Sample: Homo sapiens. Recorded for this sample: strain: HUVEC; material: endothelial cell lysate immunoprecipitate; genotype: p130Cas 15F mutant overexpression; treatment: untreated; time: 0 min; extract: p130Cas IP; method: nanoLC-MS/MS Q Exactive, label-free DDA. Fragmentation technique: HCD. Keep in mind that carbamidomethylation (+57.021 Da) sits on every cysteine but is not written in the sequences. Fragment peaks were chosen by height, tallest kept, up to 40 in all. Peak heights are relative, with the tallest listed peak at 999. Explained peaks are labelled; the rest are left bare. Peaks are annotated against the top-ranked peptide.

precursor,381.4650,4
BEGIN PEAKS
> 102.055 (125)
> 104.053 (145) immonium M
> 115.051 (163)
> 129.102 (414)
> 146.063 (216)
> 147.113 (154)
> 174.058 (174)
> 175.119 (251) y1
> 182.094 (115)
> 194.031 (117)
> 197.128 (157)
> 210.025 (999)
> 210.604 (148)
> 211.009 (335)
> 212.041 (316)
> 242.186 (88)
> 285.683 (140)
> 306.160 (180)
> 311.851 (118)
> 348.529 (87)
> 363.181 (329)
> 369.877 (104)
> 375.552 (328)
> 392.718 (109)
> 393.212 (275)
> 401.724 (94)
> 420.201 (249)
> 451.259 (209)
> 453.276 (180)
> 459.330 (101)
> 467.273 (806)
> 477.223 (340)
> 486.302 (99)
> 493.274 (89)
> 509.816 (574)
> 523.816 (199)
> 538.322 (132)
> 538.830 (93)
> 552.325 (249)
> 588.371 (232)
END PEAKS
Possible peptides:
#1 (carb)-FKTGLMQSQRKR: 60%